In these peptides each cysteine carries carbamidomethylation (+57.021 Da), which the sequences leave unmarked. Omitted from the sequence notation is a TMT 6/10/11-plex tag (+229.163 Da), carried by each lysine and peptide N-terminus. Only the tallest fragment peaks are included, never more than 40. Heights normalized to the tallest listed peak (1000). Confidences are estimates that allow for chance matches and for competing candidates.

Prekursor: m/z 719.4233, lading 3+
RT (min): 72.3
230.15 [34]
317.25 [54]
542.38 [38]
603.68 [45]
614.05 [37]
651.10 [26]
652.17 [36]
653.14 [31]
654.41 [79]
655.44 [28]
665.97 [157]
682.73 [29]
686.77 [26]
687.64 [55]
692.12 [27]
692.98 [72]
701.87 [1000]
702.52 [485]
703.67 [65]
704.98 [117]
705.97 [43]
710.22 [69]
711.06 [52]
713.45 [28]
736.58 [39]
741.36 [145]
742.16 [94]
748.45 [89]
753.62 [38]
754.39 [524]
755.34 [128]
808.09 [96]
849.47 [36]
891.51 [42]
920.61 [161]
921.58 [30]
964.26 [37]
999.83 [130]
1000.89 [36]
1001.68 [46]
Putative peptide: SPQPDPVKTPTSSK
Estimated confidence: confident, 99%
Theoretical neutral mass: 2155.2457 Da
Matched intensity: 55%
Ions assigned: 317.25 b1, 542.38 b3, 654.41 b8++, 701.87 y9++, 704.98 b9++, 748.45 y5, 753.62 b10++, 754.39 b5, 755.34 b5 isotope, 808.09 y11++, 849.47 y6, 920.61 y13++

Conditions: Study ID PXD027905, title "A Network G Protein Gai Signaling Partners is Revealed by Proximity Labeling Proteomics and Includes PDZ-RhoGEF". The biological source of the sample is Homo sapiens. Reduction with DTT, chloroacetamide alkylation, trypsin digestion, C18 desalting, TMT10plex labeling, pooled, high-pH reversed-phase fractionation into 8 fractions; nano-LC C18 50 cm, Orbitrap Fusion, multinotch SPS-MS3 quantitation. The digest was prepared with trypsin. Precursors were fragmented using CID; instrument: Orbitrap Fusion. Fragments were measured at unit resolution, so match them within 0.5 m/z.